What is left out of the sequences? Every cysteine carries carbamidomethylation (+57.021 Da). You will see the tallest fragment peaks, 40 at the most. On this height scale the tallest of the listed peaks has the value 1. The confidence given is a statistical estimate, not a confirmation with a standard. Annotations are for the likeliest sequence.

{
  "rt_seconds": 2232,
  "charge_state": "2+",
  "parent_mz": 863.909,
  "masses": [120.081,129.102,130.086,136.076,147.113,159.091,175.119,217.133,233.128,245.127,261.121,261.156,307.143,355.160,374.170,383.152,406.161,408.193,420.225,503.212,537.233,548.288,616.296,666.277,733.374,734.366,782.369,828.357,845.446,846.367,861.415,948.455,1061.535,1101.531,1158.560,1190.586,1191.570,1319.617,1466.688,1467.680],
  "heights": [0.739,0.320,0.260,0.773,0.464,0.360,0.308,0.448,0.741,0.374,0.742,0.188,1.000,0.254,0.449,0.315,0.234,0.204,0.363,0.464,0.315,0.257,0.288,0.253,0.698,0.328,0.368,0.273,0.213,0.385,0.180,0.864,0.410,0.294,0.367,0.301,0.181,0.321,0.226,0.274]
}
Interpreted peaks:
- 147.113: y1
- 307.143: y2
- 420.225: y3
- 548.288: y4
- 733.374: y6
- 861.415: y7
- 948.455: y8
- 1061.535: y9
- 1190.586: y10
- 1319.617: y11
- 1466.688: y12
- 782.369: y13(2+)
- 261.121: b2
- 408.193: b3
- 537.233: b4
- 666.277: b5
- 129.102: y1-H2O
- 130.086: y1-NH3
- 233.128: a2
- 217.133: internal PF-CO
- 245.127: internal PF
- 374.170: internal PFE
- 406.161: internal FEE
- 503.212: internal PFEE
- 616.296: internal PFEEL
- 120.081: immonium F
- 136.076: immonium Y
- 1467.680: y12 M+1
Candidates:
- YPFEELSQGQQLCK	99%
Modifications: only the fixed ones
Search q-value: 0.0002
Observed mass: 1725.803 Da
Order not shown by the fragments: G9-Q10

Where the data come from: Sampled organism(s): Homo sapiens. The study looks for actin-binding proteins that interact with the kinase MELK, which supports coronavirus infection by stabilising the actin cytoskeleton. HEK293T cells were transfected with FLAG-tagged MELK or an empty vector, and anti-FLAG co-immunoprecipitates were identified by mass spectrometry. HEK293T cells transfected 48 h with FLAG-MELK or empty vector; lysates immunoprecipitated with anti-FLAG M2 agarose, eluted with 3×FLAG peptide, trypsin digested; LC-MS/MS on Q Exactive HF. Conditions of this sample: strain: HEK293T; material: cell lysate; extract: anti-FLAG immunoprecipitate, 3×FLAG peptide eluate; time: 48 h after transfection. The protein sample was treated with trypsin for digestion. Mass spectrometer Q Exactive HF, fragmentation HCD.